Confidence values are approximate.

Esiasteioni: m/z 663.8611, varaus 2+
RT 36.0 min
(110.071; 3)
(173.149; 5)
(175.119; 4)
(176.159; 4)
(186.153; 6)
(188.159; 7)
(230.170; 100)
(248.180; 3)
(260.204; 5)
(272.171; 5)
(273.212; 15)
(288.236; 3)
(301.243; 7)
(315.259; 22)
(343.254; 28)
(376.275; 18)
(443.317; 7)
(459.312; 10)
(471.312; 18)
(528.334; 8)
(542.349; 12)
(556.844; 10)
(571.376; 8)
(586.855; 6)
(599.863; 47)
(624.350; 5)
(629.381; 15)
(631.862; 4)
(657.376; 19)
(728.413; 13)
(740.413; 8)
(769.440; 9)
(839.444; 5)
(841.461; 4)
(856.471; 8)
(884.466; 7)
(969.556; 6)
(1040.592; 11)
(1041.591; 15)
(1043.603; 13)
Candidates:
1. (+229.16)-LQGEM(+15.99)M(+15.99)K(+229.16) [confident]
Molecular formula: C50[13C]8H101N11[15N]2O17S2 | Error: -0.9 ppm | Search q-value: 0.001 | Observed mass: 1325.708 Da | Residues the ladder does not order: none
Fragment ions:
m/z 230.170: tag ion
m/z 315.259: a1
m/z 343.254: b1
m/z 376.275: y1
m/z 443.317: a2
m/z 459.312: y2-CH4SO
m/z 471.312: b2
m/z 528.334: b3
m/z 629.381: a4
m/z 631.862: parent-CH4SO²⁺
m/z 657.376: b4
m/z 740.413: b5-CH4SO

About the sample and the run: Derived from Mus musculus. Conditions of this sample: strain: C57BL/6J background; material: hippocampus; time: postnatal day 20; extract: total proteome (phospho-enrichment flow-through), high-pH reversed-phase fraction; tmt mix: 5 control and 5 Ndr1/2 double knockout hippocampi; fraction: high-pH fraction 4. Peptides were generated by digestion with trypsin. The peptide ions were fragmented by HCD; the mass spectrometer was Orbitrap Eclipse.